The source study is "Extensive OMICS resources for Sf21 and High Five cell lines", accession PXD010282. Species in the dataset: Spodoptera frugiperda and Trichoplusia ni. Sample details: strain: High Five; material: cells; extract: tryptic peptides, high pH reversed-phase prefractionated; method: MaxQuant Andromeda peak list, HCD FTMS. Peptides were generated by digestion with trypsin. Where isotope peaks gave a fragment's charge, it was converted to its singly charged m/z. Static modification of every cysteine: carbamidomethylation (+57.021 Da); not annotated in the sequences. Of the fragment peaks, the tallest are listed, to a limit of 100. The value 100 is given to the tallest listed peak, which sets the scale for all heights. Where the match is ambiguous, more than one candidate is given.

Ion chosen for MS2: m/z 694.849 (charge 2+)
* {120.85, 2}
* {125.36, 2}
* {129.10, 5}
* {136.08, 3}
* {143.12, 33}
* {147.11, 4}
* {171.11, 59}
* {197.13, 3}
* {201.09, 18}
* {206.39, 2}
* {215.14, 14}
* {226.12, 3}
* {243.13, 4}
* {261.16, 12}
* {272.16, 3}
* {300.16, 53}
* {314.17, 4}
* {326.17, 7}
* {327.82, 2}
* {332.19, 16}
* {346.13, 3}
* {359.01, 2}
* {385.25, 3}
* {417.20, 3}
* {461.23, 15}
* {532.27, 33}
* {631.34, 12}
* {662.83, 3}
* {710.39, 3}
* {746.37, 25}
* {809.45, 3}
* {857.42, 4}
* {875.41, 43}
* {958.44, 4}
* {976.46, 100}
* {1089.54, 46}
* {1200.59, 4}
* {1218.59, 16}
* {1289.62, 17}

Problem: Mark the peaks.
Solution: 976.46 -> y9 | 171.11 -> b2 | 300.16 -> b3 | 1089.54 -> y10 | 875.41 -> y8 | 143.12 -> a2 | 532.27 -> y5 | 746.37 -> y7 | 201.09 -> int AE | 1289.62 -> y12 | 1218.59 -> y11 | 332.19 -> y3 | 461.23 -> y4 | 215.14 -> int LT | 631.34 -> y6 | 261.16 -> y2 | 129.10 -> y1-18 | 958.44 -> y9-18 | 243.13 -> int EL | 314.17 -> int AEL | 857.42 -> b8 | 147.11 -> y1 | 346.13 -> int TED | 272.16 -> a3 | 197.13 -> int LT-18

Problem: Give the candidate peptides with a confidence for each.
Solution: VAELTEDVAEANK
Est. probability: 99%

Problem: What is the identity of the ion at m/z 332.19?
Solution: At m/z 332.19 the ion is y3, which denotes the last 3 residues (ANK), charge 1+.